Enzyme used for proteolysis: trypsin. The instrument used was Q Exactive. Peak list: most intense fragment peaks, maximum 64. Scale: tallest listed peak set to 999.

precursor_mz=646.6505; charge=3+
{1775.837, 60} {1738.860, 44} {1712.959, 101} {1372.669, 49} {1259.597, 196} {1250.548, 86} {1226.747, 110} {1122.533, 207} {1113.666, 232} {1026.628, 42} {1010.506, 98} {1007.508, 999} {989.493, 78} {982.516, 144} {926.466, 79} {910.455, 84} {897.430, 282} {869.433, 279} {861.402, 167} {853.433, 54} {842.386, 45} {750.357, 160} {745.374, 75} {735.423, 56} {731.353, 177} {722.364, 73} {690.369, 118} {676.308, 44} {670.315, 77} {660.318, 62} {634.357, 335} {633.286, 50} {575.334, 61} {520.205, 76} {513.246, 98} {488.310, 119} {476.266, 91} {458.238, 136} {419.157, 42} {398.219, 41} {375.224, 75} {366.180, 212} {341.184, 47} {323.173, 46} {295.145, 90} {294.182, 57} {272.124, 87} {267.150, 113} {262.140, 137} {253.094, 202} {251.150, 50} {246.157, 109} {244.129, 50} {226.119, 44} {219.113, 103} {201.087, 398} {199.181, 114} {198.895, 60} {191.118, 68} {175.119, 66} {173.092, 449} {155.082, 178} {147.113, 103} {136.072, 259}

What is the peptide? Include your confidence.
AEAFFLHDPGYSDLLDK
Confidence: 0.99

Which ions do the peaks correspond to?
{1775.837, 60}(none) {1738.860, 44}(none) {1712.959, 101}(none) {1372.669, 49}(y12) {1259.597, 196}(y11) {1250.548, 86}(none) {1226.747, 110}(none) {1122.533, 207}(y10) {1113.666, 232}(none) {1026.628, 42}(none) {1010.506, 98}(none) {1007.508, 999}(y9) {989.493, 78}(y9-H2O) {982.516, 144}(none) {926.466, 79}(none) {910.455, 84}(y8) {897.430, 282}(none) {869.433, 279}(y15^2) {861.402, 167}(none) {853.433, 54}(y7) {842.386, 45}(none) {750.357, 160}(none) {745.374, 75}(none) {735.423, 56}(none) {731.353, 177}(none) {722.364, 73}(none) {690.369, 118}(y6) {676.308, 44}(none) {670.315, 77}(none) {660.318, 62}(none) {634.357, 335}(none) {633.286, 50}(PGYSDL internal) {575.334, 61}(none) {520.205, 76}(PGYSD internal) {513.246, 98}(FLHD internal) {488.310, 119}(y4) {476.266, 91}(none) {458.238, 136}(none) {419.157, 42}(none) {398.219, 41}(FLH internal) {375.224, 75}(y3) {366.180, 212}(AFF internal) {341.184, 47}(none) {323.173, 46}(none) {295.145, 90}(FF internal) {294.182, 57}(none) {272.124, 87}(b3) {267.150, 113}(FF-CO internal) {262.140, 137}(y2) {253.094, 202}(HD internal) {251.150, 50}(LH internal) {246.157, 109}(none) {244.129, 50}(a3) {226.119, 44}(none) {219.113, 103}(AF internal) {201.087, 398}(b2) {199.181, 114}(none) {198.895, 60}(none) {191.118, 68}(AF-CO internal) {175.119, 66}(none) {173.092, 449}(a2) {155.082, 178}(PG internal) {147.113, 103}(y1) {136.072, 259}(none)
Apparently also in the isolation window: FDRPAYFIYEPGSVFK (3+), giving y2 = 294.182, y6 = 634.357, b6 = 750.357, b7 = 897.430, y8 = 926.466, b8 = 1010.506